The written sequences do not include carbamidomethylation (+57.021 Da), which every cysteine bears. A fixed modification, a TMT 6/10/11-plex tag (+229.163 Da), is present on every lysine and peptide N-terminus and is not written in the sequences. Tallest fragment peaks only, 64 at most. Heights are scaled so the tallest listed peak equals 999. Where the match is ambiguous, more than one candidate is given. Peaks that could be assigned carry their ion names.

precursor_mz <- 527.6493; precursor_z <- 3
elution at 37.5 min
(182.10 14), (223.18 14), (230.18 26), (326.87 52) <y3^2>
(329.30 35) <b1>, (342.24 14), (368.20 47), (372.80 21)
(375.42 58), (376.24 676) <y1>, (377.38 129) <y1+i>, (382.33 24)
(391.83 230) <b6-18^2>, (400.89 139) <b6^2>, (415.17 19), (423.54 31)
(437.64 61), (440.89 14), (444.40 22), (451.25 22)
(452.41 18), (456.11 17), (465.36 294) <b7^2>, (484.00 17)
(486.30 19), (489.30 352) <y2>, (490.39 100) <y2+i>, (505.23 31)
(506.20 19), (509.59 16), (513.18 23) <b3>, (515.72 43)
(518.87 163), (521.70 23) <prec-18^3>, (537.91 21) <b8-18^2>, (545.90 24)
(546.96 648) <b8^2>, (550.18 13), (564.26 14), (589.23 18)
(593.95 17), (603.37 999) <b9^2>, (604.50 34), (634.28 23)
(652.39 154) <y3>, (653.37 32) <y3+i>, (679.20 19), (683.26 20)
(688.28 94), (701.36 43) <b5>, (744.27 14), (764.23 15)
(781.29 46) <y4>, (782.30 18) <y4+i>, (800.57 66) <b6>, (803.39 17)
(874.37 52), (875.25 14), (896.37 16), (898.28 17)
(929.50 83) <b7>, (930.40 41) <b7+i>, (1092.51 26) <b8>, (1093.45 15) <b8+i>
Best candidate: VPSSTVEYLK
Conf.: 99%
PTMs: only the fixed ones | Chemical formula: C67[13C]8H123N13[15N]2O21 | Calculated monoisotopic mass: 1579.9227 Da | Backbone bonds with an ion: 7 of 9 | Protein match: Mth938 domain-containing protein (AAMDC, Q9H7C9) | Position in protein: 77-86 | Species: Homo sapiens

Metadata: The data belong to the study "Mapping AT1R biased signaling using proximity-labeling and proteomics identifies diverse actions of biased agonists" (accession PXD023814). In terms of species, the sample is from Homo sapiens. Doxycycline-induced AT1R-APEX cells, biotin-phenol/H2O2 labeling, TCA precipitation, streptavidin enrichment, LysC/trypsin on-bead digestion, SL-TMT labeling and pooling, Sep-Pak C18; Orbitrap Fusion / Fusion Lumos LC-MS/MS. Digestion protease: trypsin. Fragmentation: CID. Fragment m/z values are accurate only to about 0.5.